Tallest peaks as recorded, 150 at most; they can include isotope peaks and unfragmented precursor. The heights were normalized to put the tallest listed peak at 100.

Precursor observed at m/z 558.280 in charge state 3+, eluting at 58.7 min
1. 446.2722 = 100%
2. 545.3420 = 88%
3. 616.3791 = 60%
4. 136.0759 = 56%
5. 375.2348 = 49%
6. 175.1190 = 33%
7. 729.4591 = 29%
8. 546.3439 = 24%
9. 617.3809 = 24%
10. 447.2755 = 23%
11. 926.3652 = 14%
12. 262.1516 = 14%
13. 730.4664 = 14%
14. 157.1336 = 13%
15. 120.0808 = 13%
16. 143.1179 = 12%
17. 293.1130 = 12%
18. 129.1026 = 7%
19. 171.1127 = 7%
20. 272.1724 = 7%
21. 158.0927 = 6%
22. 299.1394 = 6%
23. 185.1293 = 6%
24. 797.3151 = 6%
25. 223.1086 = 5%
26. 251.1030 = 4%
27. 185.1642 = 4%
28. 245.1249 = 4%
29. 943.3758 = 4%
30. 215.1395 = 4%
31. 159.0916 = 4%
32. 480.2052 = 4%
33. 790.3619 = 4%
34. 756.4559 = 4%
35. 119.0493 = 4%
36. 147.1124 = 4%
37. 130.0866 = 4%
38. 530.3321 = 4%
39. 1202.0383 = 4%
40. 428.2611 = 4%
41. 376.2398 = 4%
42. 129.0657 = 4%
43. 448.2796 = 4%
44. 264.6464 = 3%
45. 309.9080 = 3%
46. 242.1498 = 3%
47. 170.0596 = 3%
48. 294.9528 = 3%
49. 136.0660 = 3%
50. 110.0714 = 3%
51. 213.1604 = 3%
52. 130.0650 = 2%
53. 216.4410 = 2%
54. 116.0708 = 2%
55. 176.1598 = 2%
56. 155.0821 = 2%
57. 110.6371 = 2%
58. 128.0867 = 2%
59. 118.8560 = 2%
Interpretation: YSQTGNYELAVALSR selected as M+1, probability 0.65 / YSQTGN(+0.98)YELAVALSR, probability 0.25
The extra dalton could be deamidation or an isotope peak.
Protein: Dolichyl-diphosphooligosaccharide--protein glycosyltransferase 48 kDa subunit (DDOST, P39656)
Taxon: Homo sapiens
Measured neutral mass: 1671.818 Da (M+1 peak)
Explained peaks under the best match:
136.08  imm. Y
143.12  AV-CO internal
157.13  LA-CO internal
158.09  y1-NH3
171.11  AV internal
175.12  y1
185.13  LA internal
223.11  a2
242.15  AVA internal
245.12  y2-NH3
251.10  b2
262.15  y2
293.11  YE internal
375.23  y3
376.24  y3 iso1
428.26  y4-H2O
446.27  y4
447.28  y4 iso1
448.28  y4 iso2
480.21  b4
545.34  y5
546.34  y5 iso1
616.38  y6
617.38  y6 iso1
729.46  y7
730.47  y7 iso1
797.32  b7-NH3
926.37  b8-NH3
943.38  b8

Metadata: organism=Homo sapiens. Digestion was done with trypsin. Ions fragmented via HCD.